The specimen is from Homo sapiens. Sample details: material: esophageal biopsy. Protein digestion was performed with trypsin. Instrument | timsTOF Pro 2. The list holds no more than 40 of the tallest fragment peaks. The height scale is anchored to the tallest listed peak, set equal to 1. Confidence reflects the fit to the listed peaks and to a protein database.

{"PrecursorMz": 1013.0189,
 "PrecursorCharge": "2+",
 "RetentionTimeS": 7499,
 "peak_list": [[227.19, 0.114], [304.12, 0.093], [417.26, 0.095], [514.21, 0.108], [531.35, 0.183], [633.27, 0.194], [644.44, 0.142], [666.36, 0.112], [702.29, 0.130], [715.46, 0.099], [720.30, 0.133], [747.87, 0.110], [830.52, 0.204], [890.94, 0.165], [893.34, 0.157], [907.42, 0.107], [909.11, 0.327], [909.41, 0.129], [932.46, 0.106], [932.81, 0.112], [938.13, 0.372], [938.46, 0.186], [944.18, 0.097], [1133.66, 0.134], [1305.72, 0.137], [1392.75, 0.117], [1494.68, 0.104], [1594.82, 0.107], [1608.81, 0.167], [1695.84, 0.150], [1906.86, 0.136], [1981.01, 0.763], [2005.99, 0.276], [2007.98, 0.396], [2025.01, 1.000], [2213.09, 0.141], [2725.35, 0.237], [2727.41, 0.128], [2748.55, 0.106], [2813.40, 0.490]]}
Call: DITSDTSGDFRN[+0.9840]ALLSLAK
Estimated confidence: doubtful, 20%
Other possibilities: DITSDTSGDFR[+0.9840]NALLSLAK [doubtful, 20%]
The doubt is over which residue is modified.
Neutral mass: 2024.023 Da
Peak assignments, taking the likeliest candidate:
304.12: int(TSD)
514.21: b5-H2O
531.35: y5
633.27: b6
644.44: y6
702.29: b7-H2O
715.46: y7
720.30: b7
1133.66: y10
1305.72: y12
1392.75: y13
1494.68: b14
1608.81: y15
1695.84: y16
2025.01: prec